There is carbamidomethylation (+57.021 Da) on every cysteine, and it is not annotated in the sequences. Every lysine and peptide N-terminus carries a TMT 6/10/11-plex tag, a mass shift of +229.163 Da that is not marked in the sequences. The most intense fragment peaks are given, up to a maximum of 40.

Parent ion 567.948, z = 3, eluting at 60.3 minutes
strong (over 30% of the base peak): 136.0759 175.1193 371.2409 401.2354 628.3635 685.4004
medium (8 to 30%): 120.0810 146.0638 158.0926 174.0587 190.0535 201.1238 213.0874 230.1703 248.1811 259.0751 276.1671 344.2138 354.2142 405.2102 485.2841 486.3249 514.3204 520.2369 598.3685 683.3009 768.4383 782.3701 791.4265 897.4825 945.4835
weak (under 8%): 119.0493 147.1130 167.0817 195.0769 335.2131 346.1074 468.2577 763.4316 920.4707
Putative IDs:
1) NGINYEVYDETR, probability 0.99
Modifications: only the fixed ones
Calculated mass: 1700.8209 Da
Neutral mass: 1700.822 Da
Order not fixed by the main ion series: none
Peak annotations:
136.08  immonium Y
158.09  y1-NH3
175.12  y1
230.17  whole tag
276.17  y2
344.21  b1
401.24  b2
405.21  y3
486.32  a3
514.32  b3
520.24  y4
628.36  b4
683.30  y5
763.43  a5
782.37  y6
791.43  b5
920.47  b6

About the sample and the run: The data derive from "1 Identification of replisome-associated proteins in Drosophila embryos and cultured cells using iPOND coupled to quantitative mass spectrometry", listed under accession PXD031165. The material is from Drosophila melanogaster. Sample details: extract: iPOND streptavidin pull-down of EdU-labelled nascent chromatin; multiplexed conditions: EdU pulse and thymidine chase replicates. The protease here was trypsin. Fragmentation used: HCD.